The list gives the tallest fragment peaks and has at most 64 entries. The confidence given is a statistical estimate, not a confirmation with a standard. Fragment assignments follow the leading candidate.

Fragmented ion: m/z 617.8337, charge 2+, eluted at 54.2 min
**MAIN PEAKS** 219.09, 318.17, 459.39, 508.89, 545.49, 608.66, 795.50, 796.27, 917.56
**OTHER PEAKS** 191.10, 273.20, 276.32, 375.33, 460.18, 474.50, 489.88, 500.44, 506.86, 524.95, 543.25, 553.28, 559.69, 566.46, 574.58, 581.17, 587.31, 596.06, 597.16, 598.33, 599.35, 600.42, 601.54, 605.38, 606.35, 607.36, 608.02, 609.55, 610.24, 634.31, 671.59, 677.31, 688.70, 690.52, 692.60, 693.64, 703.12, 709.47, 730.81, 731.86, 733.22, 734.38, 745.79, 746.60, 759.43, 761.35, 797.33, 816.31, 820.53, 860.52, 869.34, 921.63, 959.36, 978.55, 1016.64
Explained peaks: 191.10 is a(2); 219.09 is b(2); 276.32 is y(2); 318.17 is b(3); 375.33 is y(3); 459.39 is y(8)(2+); 474.50 is y(4); 508.89 is y(9)(2+); 543.25 is b(5); 545.49 is y(5); 608.66 is parent-18(2+); 690.52 is b(6); 692.60 is y(6); 693.64 is y(6) 13C; 761.35 is b(7); 820.53 is y(7); 860.52 is b(8); 917.56 is y(8); 1016.64 is y(9)
Interpretation: SMVPQFAVVTR
Estimated confidence: 0.99
Elemental formula: C55H91N15O15S
Precursor error: -0.9 ppm
Intensity explained: 65%
Backbone bonds with an ion: 8 of 10
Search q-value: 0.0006
Neutral mass: 1233.653 Da
Residues the ladder does not order: S1-M2, T10-R11

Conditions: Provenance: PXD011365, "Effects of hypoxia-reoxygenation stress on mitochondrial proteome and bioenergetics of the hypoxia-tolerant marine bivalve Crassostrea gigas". Organism: Magallana gigas. Recorded for this sample: material: gill mitochondria. The sample was digested using trypsin. Fragmentation by CID. MS2 resolution: low (0.5 m/z tolerance).